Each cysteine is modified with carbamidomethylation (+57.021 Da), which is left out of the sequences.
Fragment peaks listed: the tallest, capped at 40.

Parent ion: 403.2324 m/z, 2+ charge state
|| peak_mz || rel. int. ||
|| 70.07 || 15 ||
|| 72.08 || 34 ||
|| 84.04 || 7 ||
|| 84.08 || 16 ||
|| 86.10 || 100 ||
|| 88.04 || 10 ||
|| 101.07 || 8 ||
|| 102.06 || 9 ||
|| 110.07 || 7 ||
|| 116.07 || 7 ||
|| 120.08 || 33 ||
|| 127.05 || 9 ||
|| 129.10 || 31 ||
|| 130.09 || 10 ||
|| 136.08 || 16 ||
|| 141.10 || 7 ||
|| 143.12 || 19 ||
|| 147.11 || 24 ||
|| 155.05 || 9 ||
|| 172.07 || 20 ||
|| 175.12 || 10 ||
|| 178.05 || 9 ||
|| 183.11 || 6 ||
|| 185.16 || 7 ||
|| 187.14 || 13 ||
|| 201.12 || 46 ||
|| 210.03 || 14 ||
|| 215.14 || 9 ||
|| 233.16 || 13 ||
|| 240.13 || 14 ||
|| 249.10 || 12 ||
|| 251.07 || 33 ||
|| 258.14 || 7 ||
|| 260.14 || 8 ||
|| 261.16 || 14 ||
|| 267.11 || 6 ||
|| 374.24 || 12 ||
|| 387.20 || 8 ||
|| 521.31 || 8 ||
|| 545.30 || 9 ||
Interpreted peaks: 147.11: y1 +K, 261.16: y2 +N, 374.24: y3 +L, 521.31: y4 +F, 172.07: b2 +GN, 545.30: b5 +LFL, 129.10: y1-H2O, 130.09: y1-NH3, 155.05: b2-NH3, 84.08: K-NH3 immonium, 86.10: L/I immonium, 120.08: F immonium
Best match: GNLFLNK, high
Elemental formula: C37H60N10O10
Bond coverage: 5 of 6
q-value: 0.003
Neutral mass: 804.450 Da
Order taken from the database: G1-N2

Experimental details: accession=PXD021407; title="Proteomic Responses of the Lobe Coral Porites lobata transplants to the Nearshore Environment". The sample under study is from Porites lobata. Sample details: material: coral fragment; extract: host S9 post-mitochondrial protein fraction, tryptic digest. The digest was prepared with trypsin. MS2 spectra: HCD, acquired on Q Exactive.